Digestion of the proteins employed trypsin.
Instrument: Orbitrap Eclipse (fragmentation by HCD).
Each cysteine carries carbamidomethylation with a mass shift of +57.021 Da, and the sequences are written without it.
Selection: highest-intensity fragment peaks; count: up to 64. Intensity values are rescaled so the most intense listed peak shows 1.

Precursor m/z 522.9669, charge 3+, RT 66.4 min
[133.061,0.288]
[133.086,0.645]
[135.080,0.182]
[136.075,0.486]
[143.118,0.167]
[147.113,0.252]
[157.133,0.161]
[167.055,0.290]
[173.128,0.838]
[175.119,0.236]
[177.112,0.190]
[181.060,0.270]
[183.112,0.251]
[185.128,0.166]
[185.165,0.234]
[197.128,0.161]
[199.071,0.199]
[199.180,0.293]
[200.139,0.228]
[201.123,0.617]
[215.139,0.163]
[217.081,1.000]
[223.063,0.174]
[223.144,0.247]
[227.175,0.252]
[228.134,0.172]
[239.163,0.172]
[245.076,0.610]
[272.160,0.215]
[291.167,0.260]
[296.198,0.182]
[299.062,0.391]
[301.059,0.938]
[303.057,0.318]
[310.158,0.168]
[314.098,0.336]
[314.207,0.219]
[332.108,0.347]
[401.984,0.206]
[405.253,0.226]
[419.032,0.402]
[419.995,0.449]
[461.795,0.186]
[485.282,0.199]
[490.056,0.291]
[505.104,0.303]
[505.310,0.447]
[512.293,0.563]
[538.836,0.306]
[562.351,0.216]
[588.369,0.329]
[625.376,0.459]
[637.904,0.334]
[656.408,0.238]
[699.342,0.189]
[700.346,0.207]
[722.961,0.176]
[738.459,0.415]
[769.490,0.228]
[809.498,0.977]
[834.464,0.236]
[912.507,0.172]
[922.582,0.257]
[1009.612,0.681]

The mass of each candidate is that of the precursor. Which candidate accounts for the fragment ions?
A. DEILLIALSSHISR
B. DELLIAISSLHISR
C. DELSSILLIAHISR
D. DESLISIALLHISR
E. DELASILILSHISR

Answer: D (DESLISIALLHISR).

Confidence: 99%
Peak annotations:
mz,ion
175.119,y1
217.081,a2
245.076,b2
272.160,int. SIA
296.198,int. SLI-18
314.098,b3-18
314.207,int. SLI
332.108,b3
405.253,y7^2
461.795,y8^2
505.310,y9^2
512.293,y4
625.376,y5
738.459,y6
809.498,y7
922.582,y8
1009.612,y9